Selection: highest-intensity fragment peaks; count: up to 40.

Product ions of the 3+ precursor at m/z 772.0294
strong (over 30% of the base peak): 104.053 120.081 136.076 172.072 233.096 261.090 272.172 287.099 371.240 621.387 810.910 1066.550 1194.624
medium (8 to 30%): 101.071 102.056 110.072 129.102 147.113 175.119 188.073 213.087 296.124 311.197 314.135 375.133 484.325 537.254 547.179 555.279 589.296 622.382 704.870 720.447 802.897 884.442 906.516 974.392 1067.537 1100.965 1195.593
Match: MENGDFPDTIQC(+57.02)ADVHLVPR
Certainty: fairly confident, 90%
Mods: carbamidomethylation on C12 | Chemical formula: C98H152N28O33S2 | Calculated monoisotopic mass: 2313.0518 Da | Order not fixed by the main ion series: M1-E2, G4-D5, P7-D8, T9-Q11, A13-D14
Assignments: 272.172 y2, 810.910 y14++, 233.096 a2, 104.053 imm M, 261.090 b2, 371.240 y3, 287.099 internal-NGD, 1066.550 y9, 172.072 internal-NG, 621.387 y5, 120.081 imm F, 314.135 internal-PDT, 884.442 y15++, 484.325 y4, 110.072 imm H, 213.087 internal-PD, 589.296 y10-NH3++, 720.447 y6, 906.516 y8, 555.279 internal-PDTIQ, 547.179 b5, 102.056 imm E, 101.071 imm Q, 296.124 internal-PDT-H2O, 704.870 y12++, 375.133 b3, 311.197 y5++, 175.119 y1

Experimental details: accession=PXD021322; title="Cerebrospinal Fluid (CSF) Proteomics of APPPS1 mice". Source species: Mus musculus. Sample conditions: material: cerebrospinal fluid; time: adult. Enzyme: trypsin. How were the spectra acquired? On Q Exactive, using HCD.